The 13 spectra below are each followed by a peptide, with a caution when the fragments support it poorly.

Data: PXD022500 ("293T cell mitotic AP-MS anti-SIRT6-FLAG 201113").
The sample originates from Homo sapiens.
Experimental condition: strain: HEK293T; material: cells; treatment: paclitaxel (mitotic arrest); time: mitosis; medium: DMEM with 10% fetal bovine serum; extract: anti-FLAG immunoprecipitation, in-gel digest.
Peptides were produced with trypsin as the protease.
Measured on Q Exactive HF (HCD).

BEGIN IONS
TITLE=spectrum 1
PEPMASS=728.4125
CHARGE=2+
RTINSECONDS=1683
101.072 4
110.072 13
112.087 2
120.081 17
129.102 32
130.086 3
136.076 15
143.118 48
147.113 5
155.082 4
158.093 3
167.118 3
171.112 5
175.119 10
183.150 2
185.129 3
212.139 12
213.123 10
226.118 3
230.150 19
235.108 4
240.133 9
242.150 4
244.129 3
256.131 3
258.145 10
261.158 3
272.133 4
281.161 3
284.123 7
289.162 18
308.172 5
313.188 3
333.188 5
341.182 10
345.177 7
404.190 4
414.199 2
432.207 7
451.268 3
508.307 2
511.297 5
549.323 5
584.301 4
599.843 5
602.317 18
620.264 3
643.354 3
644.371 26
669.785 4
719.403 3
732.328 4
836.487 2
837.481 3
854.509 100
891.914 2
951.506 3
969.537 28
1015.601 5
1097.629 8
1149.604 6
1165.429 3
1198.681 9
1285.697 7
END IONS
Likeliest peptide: [Carbamidomethyl]-LSTKDPLPTIASR [leaning]
Measured neutral mass: 1454.810 Da
Identified fragments:
- immonium R-NH3, 112.087
- a1, 143.118
- y1-NH3, 158.093
- b1, 171.112
- y1, 175.119
- internal IA, 185.129
- a2, 230.150
- b2-H2O, 240.133
- internal KD, 244.129
- b2, 258.145
- y3, 333.188
- b3-H2O, 341.182
- internal TKD, 345.177
- internal STKD, 432.207
- y10++, 549.323
- b5-H2O, 584.301
- y11++, 599.843
- b5, 602.317
- y12++, 643.354
- y6, 644.371
- parent-H2O++, 719.403
- y8-NH3, 837.481
- y8, 854.509
- y9, 969.537
- y10, 1097.629
- y11, 1198.681
- y12, 1285.697

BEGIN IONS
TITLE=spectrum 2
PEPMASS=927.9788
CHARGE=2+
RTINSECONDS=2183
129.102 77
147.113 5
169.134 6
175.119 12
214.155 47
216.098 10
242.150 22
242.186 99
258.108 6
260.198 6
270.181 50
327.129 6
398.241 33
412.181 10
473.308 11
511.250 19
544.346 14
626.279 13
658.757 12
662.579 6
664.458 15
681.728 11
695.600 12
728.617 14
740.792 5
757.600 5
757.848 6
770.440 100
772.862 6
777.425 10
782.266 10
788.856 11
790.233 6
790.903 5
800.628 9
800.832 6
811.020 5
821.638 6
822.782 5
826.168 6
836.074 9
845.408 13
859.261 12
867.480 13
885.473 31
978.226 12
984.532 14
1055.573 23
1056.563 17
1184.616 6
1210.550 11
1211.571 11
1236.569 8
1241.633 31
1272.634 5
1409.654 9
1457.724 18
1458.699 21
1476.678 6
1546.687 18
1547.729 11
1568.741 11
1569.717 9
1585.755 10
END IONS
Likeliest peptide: [Carbamidomethyl]-VLQSEGEAVDPEANVIK [leaning]
Measured neutral mass: 1853.943 Da
Identified fragments:
- a1, 129.102
- y1, 147.113
- internal LQ-CO, 214.155
- internal QS, 216.098
- internal LQ, 242.150
- a2, 242.186
- internal GEA, 258.108
- y2, 260.198
- b2, 270.181
- b3, 398.241
- internal PEAN, 412.181
- y4, 473.308
- internal PEANV, 511.250
- y5, 544.346
- y7, 770.440
- y8, 885.473
- y9, 984.532
- y10, 1055.573
- y11, 1184.616
- y12, 1241.633
- y14, 1457.724
- y15-NH3, 1568.741
- y15, 1585.755

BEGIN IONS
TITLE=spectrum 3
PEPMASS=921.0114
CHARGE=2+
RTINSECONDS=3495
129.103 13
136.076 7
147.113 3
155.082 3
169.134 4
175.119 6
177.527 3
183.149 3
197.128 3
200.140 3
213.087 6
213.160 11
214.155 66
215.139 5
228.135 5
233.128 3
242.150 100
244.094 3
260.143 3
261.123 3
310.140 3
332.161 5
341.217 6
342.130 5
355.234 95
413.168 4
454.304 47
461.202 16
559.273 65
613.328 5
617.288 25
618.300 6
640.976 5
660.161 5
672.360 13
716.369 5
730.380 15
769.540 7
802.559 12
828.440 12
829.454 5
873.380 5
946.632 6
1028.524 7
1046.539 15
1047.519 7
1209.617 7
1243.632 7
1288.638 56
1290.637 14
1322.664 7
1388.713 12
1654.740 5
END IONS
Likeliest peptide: [Carbamidomethyl]-ALIVVPYAEGVIPDEAK [leaning]
Measured neutral mass: 1840.008 Da
Identified fragments:
- y1-H2O, 129.103
- immonium Y, 136.076
- y1, 147.113
- internal VP-CO, 169.134
- internal VP, 197.128
- y2-H2O, 200.140
- internal PD, 213.087
- internal IV, 213.160
- a2, 214.155
- internal PY-CO, 233.128
- b2, 242.150
- internal PY, 261.123
- internal PYA, 332.161
- internal PDE, 342.130
- b3, 355.234
- internal PDEA, 413.168
- b4, 454.304
- internal PYAE, 461.202
- y5, 559.273
- internal PYAEGV, 617.288
- y6, 672.360
- y8, 828.440
- y10, 1028.524
- y12, 1288.638

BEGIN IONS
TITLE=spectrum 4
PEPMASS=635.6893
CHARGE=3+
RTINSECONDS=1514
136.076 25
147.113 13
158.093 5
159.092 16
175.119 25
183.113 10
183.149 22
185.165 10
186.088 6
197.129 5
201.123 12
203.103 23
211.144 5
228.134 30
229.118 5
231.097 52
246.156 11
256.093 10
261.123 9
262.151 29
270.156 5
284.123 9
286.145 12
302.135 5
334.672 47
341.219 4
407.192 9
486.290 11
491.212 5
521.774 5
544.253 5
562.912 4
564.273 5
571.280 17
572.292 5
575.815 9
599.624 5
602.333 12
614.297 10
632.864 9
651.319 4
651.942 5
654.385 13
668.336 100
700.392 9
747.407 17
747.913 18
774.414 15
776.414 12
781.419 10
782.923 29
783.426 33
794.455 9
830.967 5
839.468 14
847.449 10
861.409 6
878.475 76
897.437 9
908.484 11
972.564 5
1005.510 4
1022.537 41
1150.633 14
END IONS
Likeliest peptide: GAVIATELKNNSYK[Carbamidomethyl]LAR [leaning]
Measured neutral mass: 1904.046 Da
Identified fragments:
- immonium Y, 136.076
- y1-NH3, 158.093
- y1, 175.119
- b3, 228.134
- y2, 246.156
- internal ATE-H2O, 284.123
- internal ATE, 302.135
- b4, 341.219
- y9++, 575.815
- y12++, 747.407
- y12++ iso1, 747.913
- y13-NH3++, 774.414
- y13++, 782.923
- y13++ iso1, 783.426
- y6, 794.455
- y14++, 839.468
- y8-NH3, 1005.510
- y8, 1022.537
- y9, 1150.633

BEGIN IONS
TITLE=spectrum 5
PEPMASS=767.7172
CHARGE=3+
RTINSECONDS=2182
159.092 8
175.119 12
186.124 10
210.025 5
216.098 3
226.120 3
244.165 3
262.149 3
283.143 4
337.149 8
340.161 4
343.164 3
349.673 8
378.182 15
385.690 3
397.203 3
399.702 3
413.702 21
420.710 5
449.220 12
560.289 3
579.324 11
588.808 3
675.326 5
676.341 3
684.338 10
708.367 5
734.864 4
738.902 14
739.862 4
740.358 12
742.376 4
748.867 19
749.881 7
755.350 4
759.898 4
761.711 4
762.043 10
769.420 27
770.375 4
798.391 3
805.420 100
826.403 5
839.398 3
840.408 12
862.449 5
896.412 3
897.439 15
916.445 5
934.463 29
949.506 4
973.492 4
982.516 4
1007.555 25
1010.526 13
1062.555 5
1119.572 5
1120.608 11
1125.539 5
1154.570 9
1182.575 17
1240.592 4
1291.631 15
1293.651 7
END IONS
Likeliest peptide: [Carbamidomethyl]-RHEGFAAALGDGKEPEGIFSR [tentative] or RH[Carbamidomethyl]EGFAAALGDGKEPEGIFSR [doubtful] or RHE[Carbamidomethyl]GFAAALGDGKEPEGIFSR [doubtful]
The site of the modification is ambiguous.
Measured neutral mass: 2300.130 Da
Identified fragments under the best match:
- y1, 175.119
- internal GK, 186.124
- y2, 262.149
- internal LGDG, 343.164
- b6++, 378.182
- b7++, 413.702
- b8++, 449.220
- y10++, 560.289
- y5, 579.324
- b13-H2O++, 675.326
- b13++, 684.338
- y6, 708.367
- b14-H2O++, 739.862
- b14-NH3++, 740.358
- b14++, 748.867
- b6, 755.350
- parent-H2O+++, 761.711
- parent-NH3+++, 762.043
- y7, 805.420
- b7, 826.403
- b8, 897.439
- y8-H2O, 916.445
- y8, 934.463
- a9, 982.516
- b9, 1010.526
- y9, 1062.555
- y10, 1119.572
- a11, 1154.570
- b11, 1182.575
- y12, 1291.631

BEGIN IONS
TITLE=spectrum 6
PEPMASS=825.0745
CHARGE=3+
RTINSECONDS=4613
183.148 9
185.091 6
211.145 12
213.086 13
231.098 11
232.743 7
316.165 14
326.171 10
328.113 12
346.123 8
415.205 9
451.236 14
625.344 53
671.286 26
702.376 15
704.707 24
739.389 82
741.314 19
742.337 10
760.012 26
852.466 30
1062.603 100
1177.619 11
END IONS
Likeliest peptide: TEDPDLPAFYFDPLINPISH[Oxidation]R [doubtful]
Measured neutral mass: 2472.202 Da
Identified fragments:
- internal LP-CO, 183.148
- internal LP, 211.145
- b2-H2O, 213.086
- b2, 231.098
- internal PAF, 316.165
- internal PDL, 326.171
- b3-H2O, 328.113
- b3, 346.123
- y3, 415.205
- y5, 625.344
- b6, 671.286
- y6, 739.389
- y7, 852.466
- y9, 1062.603
- y10, 1177.619

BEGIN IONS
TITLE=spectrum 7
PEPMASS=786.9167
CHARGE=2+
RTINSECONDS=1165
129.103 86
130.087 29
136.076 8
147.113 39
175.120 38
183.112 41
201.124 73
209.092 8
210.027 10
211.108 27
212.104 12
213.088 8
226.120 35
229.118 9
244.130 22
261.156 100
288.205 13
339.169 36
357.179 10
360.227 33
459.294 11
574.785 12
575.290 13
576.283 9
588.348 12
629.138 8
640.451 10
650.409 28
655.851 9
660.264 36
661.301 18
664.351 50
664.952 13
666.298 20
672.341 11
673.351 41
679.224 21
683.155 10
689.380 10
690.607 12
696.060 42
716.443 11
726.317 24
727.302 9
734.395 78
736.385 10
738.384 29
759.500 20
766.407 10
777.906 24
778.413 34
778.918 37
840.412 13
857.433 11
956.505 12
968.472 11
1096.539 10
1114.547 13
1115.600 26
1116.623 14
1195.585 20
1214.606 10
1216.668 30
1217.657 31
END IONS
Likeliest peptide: EVQTND[Carbamidomethyl]LKEVVNK [leaning]
Measured neutral mass: 1571.819 Da
Identified fragments:
- y1-H2O, 129.103
- y1-NH3, 130.087
- y1, 147.113
- a2, 201.124
- b2-H2O, 211.108
- b2, 229.118
- y2-NH3, 244.130
- y2, 261.156
- b3-H2O, 339.169
- b3, 357.179
- y3, 360.227
- y4, 459.294
- y5, 588.348
- y11-NH3++, 664.351
- y6, 716.443
- b6-H2O, 726.317
- b6-NH3, 727.302
- parent-H2O++, 777.906
- parent-NH3++, 778.413
- parent-NH3++ iso1, 778.918
- b8-NH3, 968.472
- b9-H2O, 1096.539
- b9, 1114.547
- y9, 1115.600
- b10-H2O, 1195.585
- y10, 1216.668

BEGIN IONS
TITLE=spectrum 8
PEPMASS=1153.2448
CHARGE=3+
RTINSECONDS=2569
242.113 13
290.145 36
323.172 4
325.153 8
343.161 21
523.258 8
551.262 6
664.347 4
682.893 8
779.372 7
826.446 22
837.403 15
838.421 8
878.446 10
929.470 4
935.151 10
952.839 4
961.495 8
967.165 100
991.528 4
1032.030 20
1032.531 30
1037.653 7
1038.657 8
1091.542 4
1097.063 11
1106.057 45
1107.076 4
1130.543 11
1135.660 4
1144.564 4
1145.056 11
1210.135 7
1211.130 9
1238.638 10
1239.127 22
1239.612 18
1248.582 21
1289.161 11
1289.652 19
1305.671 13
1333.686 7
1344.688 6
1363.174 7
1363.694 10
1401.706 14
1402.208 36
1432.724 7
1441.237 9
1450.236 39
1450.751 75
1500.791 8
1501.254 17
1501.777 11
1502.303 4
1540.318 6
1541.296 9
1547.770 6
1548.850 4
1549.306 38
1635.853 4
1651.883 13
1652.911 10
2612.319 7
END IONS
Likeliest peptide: TASTPTPPQTGGGLEPQAN[Deamidated]GETPQVAVIVRPDDR [fairly confident]
Molecular formula: C146H237N43O54 | Monoisotopic mass: 3456.7121 Da | Species: Homo sapiens | Measured neutral mass: 3456.713 Da | Order taken from the database: T1-T4, P8-Q9, G12-E15, P16-N19, G20-T22, P23-D32, D33-R34
Identified fragments:
- b3-H2O, 242.113
- y2, 290.145
- internal PPQ, 323.172
- b4-H2O, 343.161
- y12++, 682.893
- y15++, 826.446
- y19++, 1032.030
- y19++ iso1, 1032.531
- y21-NH3++, 1144.564
- y23++, 1210.135
- y24++, 1238.638
- y25++, 1289.161
- y25++ iso1, 1289.652
- y26-NH3++, 1344.688
- y27++, 1401.706
- y27++ iso1, 1402.208
- y28-H2O++, 1441.237
- y28++, 1450.236
- y29++, 1500.791
- y30++, 1549.306
- y15, 1651.883

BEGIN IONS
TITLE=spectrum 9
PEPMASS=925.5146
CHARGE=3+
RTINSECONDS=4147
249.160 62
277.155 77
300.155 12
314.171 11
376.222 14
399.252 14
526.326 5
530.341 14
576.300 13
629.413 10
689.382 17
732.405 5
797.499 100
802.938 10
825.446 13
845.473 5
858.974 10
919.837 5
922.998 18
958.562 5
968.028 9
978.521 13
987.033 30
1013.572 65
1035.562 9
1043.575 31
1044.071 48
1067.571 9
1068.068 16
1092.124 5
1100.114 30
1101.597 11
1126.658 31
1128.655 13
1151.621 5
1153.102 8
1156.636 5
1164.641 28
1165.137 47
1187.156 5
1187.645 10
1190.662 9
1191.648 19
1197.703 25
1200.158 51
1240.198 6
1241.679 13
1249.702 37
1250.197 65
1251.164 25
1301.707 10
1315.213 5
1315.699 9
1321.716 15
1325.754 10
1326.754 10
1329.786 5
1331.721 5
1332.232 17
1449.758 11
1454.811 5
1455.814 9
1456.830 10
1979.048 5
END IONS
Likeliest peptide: no reliable match
Measured neutral mass: 2773.522 Da

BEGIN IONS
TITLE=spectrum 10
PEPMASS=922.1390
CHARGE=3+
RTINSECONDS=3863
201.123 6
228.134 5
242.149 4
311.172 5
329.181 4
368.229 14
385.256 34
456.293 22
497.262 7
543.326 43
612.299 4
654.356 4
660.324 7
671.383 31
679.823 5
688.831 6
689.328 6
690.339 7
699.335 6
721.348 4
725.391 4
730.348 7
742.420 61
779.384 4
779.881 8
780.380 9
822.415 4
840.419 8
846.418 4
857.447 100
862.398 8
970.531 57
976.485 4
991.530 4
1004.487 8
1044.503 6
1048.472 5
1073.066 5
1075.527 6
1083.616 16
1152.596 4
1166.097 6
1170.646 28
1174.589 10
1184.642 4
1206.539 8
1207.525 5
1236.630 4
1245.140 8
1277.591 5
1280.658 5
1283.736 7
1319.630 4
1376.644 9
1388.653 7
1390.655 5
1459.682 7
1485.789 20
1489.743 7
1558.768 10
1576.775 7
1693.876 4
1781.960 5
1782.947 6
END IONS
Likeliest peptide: unassigned
Measured neutral mass: 2763.395 Da

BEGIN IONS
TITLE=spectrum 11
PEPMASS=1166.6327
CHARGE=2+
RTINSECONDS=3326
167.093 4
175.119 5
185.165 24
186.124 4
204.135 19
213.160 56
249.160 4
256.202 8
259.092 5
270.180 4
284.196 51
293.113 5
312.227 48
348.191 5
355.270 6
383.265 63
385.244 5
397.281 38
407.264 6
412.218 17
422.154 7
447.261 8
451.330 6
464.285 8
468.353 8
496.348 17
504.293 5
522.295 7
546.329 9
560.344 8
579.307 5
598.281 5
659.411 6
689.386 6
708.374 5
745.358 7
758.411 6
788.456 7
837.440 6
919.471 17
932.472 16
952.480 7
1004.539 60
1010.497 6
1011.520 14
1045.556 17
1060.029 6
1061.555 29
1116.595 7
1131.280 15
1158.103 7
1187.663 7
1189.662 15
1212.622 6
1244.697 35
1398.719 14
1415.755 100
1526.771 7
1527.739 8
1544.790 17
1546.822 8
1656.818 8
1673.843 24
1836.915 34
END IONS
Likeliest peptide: VLVALYEEPEKPNSALDFLK[Carbamidomethyl] [tentative] or VLVALYEEPEK[Carbamidomethyl]PNSALDFLK [doubtful]
The site of the modification is ambiguous.
Measured neutral mass: 2331.251 Da
Identified fragments under the best match:
- a2, 185.165
- y1-H2O, 186.124
- y1, 204.135
- b2, 213.160
- internal EE, 259.092
- internal LVA, 284.196
- internal YE, 293.113
- b3, 312.227
- internal ALY, 348.191
- a4, 355.270
- b4, 383.265
- internal LVAL, 397.281
- internal YEE, 422.154
- y3-NH3, 447.261
- y3, 464.285
- a5, 468.353
- b5, 496.348
- y4, 579.307
- internal PNSALD, 598.281
- b6, 659.411
- y12++, 708.374
- b7, 788.456
- y9, 1061.555
- parent-NH3++, 1158.103
- y10, 1189.662
- y12-NH3, 1398.719
- y12, 1415.755
- y13-H2O, 1526.771
- y13, 1544.790
- y14-NH3, 1656.818
- y14, 1673.843
- y15, 1836.915

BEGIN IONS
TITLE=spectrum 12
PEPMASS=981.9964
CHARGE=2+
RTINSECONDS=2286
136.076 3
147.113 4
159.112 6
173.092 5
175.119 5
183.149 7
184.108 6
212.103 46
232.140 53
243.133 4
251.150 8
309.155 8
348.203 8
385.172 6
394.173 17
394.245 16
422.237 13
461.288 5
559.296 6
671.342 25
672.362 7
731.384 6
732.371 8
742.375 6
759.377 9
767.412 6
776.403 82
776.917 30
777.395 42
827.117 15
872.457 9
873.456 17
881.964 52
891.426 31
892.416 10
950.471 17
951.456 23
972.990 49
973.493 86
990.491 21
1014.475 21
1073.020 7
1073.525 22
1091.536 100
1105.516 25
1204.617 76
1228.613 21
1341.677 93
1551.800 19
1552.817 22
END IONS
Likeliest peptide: EAPNPIHLTVDTSLQN[Deamidated]GR [confident]
Molecular formula: C83H135N25O30 | Monoisotopic mass: 1961.9807 Da | Species: Homo sapiens | Measured neutral mass: 1961.978 Da | Order taken from the database: E1-A2, P3-N4, P5-I6, T12-N16
Identified fragments:
- a2, 173.092
- y1, 175.119
- internal PN-CO, 184.108
- internal PN, 212.103
- y2, 232.140
- internal IH, 251.150
- internal PNP, 309.155
- internal PIH, 348.203
- b4-H2O, 394.173
- internal PNPI, 422.237
- internal PIHL, 461.288
- internal PNPIH, 559.296
- y12++, 671.342
- a7, 731.384
- b7, 759.377
- y14-H2O++, 767.412
- y7, 776.403
- b8, 872.457
- y16-NH3++, 873.456
- y16++, 881.964
- y8, 891.426
- parent-H2O++, 972.990
- b9, 973.493
- y9, 990.491
- y10-H2O, 1073.525
- y10, 1091.536
- y11, 1204.617
- y12, 1341.677
- y14, 1551.800
- y14 iso1, 1552.817

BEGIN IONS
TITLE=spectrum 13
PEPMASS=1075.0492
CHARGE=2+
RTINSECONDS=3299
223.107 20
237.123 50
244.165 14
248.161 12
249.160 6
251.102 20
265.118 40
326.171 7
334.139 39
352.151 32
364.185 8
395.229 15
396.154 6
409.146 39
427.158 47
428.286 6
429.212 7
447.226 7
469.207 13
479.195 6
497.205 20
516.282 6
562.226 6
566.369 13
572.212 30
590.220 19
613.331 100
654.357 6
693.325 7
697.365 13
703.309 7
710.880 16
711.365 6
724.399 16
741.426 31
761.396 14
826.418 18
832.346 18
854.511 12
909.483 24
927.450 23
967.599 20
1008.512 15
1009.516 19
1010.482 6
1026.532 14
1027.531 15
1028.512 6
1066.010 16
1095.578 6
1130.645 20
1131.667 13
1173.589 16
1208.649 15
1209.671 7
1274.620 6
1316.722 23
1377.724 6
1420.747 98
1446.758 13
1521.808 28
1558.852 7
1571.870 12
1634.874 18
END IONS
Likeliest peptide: TYSYLTPDLWK[Carbamidomethyl]ETVFTK [leaning]
Measured neutral mass: 2148.084 Da
Identified fragments:
- a2, 237.123
- y2, 248.161
- b2, 265.118
- internal PDL, 326.171
- b3-H2O, 334.139
- b3, 352.151
- internal SYL, 364.185
- y3, 395.229
- b4-H2O, 497.205
- internal PDLWK[Carbamidomethyl], 697.365
- y11++, 710.880
- y6, 724.399
- y12++, 761.396
- y8, 1095.578
- y9, 1208.649
- y11, 1420.747
- y12, 1521.808
- y13, 1634.874